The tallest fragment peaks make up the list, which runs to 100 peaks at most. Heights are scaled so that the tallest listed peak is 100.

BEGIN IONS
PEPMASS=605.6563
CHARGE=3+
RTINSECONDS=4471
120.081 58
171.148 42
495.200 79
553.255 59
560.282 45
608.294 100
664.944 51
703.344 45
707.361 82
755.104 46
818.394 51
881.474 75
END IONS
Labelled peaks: y3 = 495.200; y4 = 608.294; y5 = 707.361; b9 = 881.474; y6-NH3 = 818.394
Possible sequences:
#1 IPTPLNTSGVQVIC[+57.0215]M[+57.0215]K, very low, 30%
#2 IPTPLNTSGVQVIC[+57.0215]MK[+57.0215], very low, 10%
Measured neutral mass: 1813.947 Da

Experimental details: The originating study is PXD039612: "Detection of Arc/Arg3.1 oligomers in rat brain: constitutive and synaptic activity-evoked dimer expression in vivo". The sample was obtained from Rattus norvegicus. Digestion was done with trypsin. Note that the data were acquired on Orbitrap Exploris 480 with HCD fragmentation.